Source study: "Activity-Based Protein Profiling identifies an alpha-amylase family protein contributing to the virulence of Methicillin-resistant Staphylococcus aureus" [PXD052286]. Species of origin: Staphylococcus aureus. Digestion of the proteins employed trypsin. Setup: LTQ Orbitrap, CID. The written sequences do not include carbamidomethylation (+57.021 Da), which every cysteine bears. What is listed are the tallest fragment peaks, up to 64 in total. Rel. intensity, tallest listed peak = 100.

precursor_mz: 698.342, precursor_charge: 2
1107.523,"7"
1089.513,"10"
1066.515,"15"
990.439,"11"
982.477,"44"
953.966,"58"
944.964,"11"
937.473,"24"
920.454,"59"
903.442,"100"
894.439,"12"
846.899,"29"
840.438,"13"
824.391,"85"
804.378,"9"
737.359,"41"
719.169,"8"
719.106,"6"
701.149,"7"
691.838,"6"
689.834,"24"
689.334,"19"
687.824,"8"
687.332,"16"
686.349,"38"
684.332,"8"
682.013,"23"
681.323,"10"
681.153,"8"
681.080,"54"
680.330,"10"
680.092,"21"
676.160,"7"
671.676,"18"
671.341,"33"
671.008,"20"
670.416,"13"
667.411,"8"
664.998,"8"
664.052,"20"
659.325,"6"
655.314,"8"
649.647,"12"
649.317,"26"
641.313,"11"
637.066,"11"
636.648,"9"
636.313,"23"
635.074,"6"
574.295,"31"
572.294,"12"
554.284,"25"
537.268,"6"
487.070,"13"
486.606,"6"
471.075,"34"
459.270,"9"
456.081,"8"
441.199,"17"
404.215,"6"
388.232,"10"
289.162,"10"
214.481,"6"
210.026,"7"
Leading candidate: ETVELSYDAVNR
Reliability: 99%
Modifications: none; Molecular formula: C59H94N16O23; Calculated monoisotopic mass: 1394.6678 Da; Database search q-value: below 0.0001; Residues the ladder does not order: E1-V3, N11-R12
Interpreted peaks: {"824.391": "y7", "920.454": "y8-NH3", "737.359": "y6", "574.295": "y5", "554.284": "b5-H2O", "689.834": "p-NH3^2", "937.473": "y8", "689.334": "p-H2O^2", "441.199": "b4-H2O", "1066.515": "y9", "572.294": "b5", "641.313": "b6-H2O", "990.439": "b9-H2O", "289.162": "y2", "1089.513": "b10-H2O", "388.232": "y3", "459.270": "y4", "804.378": "b7-H2O", "1107.523": "b10", "659.325": "b6"}